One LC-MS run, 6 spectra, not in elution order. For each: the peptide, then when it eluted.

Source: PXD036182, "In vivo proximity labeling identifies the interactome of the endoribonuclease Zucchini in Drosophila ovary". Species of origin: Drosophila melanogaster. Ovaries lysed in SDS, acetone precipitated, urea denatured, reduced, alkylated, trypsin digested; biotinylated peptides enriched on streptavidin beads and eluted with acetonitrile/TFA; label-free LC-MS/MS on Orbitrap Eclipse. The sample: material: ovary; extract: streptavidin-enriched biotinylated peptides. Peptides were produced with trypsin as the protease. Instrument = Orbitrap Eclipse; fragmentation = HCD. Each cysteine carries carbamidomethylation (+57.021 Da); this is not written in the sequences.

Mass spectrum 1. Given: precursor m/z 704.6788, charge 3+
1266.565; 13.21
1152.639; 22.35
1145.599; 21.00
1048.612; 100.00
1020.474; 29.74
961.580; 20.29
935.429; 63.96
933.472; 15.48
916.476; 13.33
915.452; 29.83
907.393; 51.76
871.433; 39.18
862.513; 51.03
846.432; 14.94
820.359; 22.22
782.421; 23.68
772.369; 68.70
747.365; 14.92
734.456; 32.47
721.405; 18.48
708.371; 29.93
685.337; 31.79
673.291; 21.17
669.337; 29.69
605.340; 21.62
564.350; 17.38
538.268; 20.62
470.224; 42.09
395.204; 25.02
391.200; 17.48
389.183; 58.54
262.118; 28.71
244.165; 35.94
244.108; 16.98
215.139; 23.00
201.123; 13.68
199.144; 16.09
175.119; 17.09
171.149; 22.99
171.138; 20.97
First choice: ITM[Oxidation]LSQGVSMLYSFFM[Oxidation]PK
Match confidence: 0.98
Peaks accounted for: b2 215.139, y2 244.165, y3 391.200, y4 538.268, y5 685.337, y6-CH4SO 708.371, b7 747.365, y6 772.369, b8 846.432, y7-CH4SO 871.433, b9-H2O 915.452, b9 933.472, y7 935.429
Probably co-isolated: WGIPVPALSTALSFYDGYR (3+, m/z 705.03): y1 175.119, b2 244.108, y3 395.204, y5 673.291, b7 721.405, y6 820.359, y7 907.393, y8 1020.474
Elution time: 82.8 minutes

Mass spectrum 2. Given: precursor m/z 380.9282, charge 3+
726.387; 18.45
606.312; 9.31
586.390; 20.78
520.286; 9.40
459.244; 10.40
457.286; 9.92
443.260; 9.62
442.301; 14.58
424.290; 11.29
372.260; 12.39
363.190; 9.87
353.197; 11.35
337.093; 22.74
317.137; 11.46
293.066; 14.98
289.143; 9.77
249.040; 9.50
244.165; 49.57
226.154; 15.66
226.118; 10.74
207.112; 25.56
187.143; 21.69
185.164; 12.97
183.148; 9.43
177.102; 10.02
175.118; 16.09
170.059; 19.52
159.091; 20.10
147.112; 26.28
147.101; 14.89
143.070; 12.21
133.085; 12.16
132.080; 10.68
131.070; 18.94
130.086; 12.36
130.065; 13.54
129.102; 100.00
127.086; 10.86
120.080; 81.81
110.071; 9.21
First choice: KVITLTLKPK
Match confidence: 0.99
Peaks accounted for: y1-H2O 129.102, y1-NH3 130.086, y1 147.112, y2-H2O 226.154, y2 244.165, y3 372.260, b4-H2O 424.290, b4 442.301, y5 586.390
Elution time: 17.3 minutes

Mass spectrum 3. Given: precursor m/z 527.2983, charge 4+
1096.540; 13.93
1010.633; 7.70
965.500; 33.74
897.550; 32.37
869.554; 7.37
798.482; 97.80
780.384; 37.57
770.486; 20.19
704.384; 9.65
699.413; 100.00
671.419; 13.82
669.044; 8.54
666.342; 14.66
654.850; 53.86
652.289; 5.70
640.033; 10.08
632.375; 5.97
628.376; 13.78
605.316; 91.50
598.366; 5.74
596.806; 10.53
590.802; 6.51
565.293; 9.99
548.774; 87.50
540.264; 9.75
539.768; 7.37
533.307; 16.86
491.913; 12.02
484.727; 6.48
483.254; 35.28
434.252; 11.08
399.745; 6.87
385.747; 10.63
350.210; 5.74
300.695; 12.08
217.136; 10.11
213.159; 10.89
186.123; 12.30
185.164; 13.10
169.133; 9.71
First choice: TSLRGLAVVLMGKNTMMRK
Match confidence: 0.99
Peaks accounted for: int(VL-CO) 185.164, int(GK) 186.123, int(VL) 213.159, b7++ 350.210, b8++ 399.745, y3 434.252, y8++ 483.254, y9-H2O++ 539.768, y9-NH3++ 540.264, y9++ 548.774, y4 565.293, y10-NH3++ 596.806, y10++ 605.316, b6 628.376, y17+++ 640.033, y11++ 654.850, y5 666.342, y18+++ 669.044, a7 671.419, b7 699.413, y12++ 704.384, a8 770.486, y6 780.384, b8 798.482, a9 869.554, b9 897.550, y8 965.500, b10 1010.633, y9 1096.540
Elution time: 42.5 minutes

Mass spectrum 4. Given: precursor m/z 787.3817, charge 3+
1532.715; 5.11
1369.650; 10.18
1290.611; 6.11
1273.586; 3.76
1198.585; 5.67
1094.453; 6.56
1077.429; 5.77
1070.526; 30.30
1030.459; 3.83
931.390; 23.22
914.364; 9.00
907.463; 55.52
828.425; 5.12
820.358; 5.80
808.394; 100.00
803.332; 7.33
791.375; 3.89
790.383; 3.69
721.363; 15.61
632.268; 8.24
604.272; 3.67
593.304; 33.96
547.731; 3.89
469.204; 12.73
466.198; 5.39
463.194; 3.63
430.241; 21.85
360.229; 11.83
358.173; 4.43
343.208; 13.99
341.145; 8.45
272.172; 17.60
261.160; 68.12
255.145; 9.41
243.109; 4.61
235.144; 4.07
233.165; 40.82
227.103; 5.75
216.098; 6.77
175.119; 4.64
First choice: LFVPENQYGNQYVSQYSAPR
Match confidence: 0.99
Peaks accounted for: y1 175.119, int(SQ) 216.098, int(PE) 227.103, a2 233.165, int(NQ) 243.109, y2-NH3 255.145, b2 261.160, y2 272.172, int(PEN) 341.145, y3 343.208, b3 360.229, y4 430.241, int(NQYG) 463.194, int(PENQ) 469.204, y5 593.304, int(PENQY) 632.268, y6 721.363, y7-H2O 790.383, y7-NH3 791.375, y7 808.394, b7 828.425, y8 907.463, y9 1070.526, y10 1198.585, b11-NH3 1273.586, b11 1290.611, y12 1369.650, y13 1532.715
Elution time: 29.0 minutes

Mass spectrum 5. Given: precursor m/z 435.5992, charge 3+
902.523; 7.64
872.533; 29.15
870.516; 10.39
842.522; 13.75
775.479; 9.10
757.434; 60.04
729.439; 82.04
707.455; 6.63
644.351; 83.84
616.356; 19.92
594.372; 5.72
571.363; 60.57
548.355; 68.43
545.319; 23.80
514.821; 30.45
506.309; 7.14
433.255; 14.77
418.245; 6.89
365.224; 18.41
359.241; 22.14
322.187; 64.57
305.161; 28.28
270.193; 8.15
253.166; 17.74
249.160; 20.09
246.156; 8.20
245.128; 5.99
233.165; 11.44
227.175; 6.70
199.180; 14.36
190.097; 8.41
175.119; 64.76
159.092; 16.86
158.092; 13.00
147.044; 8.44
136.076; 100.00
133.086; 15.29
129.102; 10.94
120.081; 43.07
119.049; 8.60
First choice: YLRPGGLLLFR
Match confidence: 0.99
Peaks accounted for: Imm-F 120.081, Imm-Y 136.076, y1-NH3 158.092, y1 175.119, int(LL-CO) 199.180, int(LL) 227.175, a2 249.160, int(LR) 270.193, y2-NH3 305.161, y2 322.187, y3-NH3 418.245, b3 433.255, y9-NH3++ 506.309, y9++ 514.821, y4 548.355, y10++ 571.363, a6 616.356, b6 644.351, a7 729.439, b7 757.434, y7 775.479, a8 842.522, b8 870.516, y8 872.533
Elution time: 51.4 minutes

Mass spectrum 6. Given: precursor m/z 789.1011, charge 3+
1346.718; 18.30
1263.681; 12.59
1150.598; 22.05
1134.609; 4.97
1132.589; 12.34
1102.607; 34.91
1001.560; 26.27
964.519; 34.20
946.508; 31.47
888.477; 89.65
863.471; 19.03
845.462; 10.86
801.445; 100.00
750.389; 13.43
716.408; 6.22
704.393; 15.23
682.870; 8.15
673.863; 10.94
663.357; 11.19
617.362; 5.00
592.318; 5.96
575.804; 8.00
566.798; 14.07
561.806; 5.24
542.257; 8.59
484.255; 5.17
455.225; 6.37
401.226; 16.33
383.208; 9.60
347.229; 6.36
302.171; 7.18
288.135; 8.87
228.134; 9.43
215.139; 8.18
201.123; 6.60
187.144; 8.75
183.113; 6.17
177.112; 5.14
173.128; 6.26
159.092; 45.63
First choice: ININHASITWLTISPSGNVSIK
Match confidence: 0.99
Peaks accounted for: Imm-W 159.092, int(SI-CO) 173.128, int(SI-H2O) 183.113, int(SI) 201.123, y4-NH3++ 215.139, b2 228.134, int(TW) 288.135, int(SIT) 302.171, y3 347.229, y8++ 401.226, int(PSGNV) 455.225, int(PSGNVS) 542.257, b10-H2O++ 566.798, b10++ 575.804, b5 592.318, y6 617.362, b6 663.357, b12-H2O++ 673.863, b12++ 682.870, y7 704.393, b7 750.389, y8 801.445, b8-H2O 845.462, b8 863.471, y9 888.477, b9-H2O 946.508, b9 964.519, y10 1001.560, y11 1102.607, b10-H2O 1132.589, b10 1150.598, b11 1263.681, b12-H2O 1346.718
Elution time: 53.6 minutes